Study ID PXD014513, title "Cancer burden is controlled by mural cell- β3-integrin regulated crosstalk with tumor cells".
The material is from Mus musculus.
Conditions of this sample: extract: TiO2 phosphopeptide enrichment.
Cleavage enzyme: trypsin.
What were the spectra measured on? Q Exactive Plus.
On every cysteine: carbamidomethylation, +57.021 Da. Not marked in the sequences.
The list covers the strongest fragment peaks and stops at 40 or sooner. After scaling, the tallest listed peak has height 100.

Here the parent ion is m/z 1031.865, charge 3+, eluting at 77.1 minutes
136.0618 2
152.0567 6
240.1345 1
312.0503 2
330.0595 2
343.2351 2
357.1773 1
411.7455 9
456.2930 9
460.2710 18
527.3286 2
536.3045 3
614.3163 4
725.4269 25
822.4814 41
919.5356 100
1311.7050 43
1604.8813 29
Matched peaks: 240.1345 (b3-H2O); 357.1773 (int(INE)); 411.7455 (y8(2+)); 456.2930 (y4); 460.2710 (y9(2+)); 527.3286 (y5); 614.3163 (b6); 725.4269 (y7); 822.4814 (y8); 919.5356 (y9); 1311.7050 (b12); 1604.8813 (b15)
Leading candidate: LSGINEIPRPFSPPVTSNTS(+79.97)PPPTAPLAR 0.55 / LSGINEIPRPFSPPVTS(+79.97)NTSPPPTAPLAR 0.20 / LSGINEIPRPFSPPVTSNT(+79.97)SPPPTAPLAR 0.05
The fragments leave the site open.
Source protein: F-BAR domain only protein 2 (Fcho2, Q3UQN2)
Species: Mus musculus